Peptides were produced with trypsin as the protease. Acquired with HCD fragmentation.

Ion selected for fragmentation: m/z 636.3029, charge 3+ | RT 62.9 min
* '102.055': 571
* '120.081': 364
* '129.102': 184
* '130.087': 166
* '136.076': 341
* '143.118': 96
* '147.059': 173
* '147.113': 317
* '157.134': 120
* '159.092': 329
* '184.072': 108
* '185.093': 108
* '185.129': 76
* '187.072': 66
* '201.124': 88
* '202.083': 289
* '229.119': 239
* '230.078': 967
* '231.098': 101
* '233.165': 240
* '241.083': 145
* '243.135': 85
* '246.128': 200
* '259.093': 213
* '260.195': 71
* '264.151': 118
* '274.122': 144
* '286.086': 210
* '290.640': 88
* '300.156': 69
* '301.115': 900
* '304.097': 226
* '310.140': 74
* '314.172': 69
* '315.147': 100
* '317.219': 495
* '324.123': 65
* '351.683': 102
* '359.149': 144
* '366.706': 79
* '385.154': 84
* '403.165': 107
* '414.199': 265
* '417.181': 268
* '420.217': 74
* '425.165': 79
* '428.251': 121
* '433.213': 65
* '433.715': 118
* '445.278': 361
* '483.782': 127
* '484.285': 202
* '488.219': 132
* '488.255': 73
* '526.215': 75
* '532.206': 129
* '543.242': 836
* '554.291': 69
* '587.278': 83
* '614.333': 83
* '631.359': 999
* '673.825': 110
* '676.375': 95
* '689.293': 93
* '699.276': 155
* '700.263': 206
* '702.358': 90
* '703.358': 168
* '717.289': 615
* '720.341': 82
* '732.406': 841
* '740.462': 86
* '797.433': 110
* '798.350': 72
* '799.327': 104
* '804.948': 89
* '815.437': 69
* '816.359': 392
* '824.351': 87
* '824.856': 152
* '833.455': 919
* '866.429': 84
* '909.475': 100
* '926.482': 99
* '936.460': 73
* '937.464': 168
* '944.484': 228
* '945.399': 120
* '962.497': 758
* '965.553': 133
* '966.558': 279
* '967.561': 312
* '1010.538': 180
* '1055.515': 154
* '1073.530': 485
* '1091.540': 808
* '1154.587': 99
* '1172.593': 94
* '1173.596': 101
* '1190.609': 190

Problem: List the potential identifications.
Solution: (carb)-NDALEMVEETTWQGLK
Probability: 99%

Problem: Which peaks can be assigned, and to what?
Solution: 102.055 imm(E); 129.102 y1-H2O; 130.087 y1-NH3; 147.113 y1; 157.134 AL-CO internal; 159.092 imm(W); 185.129 AL internal; 187.072 DA internal; 201.124 VE-CO internal; 229.119 VE internal; 231.098 ET internal; 241.083 EE-H2O internal; 243.135 LE internal; 259.093 EE internal; 260.195 y2; 300.156 DAL internal; 314.172 ALE internal; 315.147 WQ internal; 317.219 y3; 366.706 y6++; 428.251 y4-NH3; 445.278 y4; 614.333 y5-NH3; 631.359 y5; 689.293 a6; 699.276 b6-H2O; 700.263 b6-NH3; 717.289 b6; 732.406 y6; 798.350 b7-H2O; 799.327 b7-NH3; 815.437 y7-H2O; 816.359 b7; 833.455 y7; 944.484 y8-H2O; 945.399 b8; 962.497 y8; 1073.530 y9-H2O; 1091.540 y9; 1172.593 y10-H2O; 1173.596 y10-H2O M+1; 1190.609 y10

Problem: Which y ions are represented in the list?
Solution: y1, y2, y3, y4, y5, y6, y7, y8, y9 and y10.

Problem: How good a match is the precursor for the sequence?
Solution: That is an error of +4.7 ppm, since the calculated m/z is 636.2999.

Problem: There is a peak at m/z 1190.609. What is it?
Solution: The m/z 1190.609 peak is y10, meaning the last 10 residues (VEETTWQGLK), charge 1+.

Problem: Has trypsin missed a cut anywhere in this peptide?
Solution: None were missed.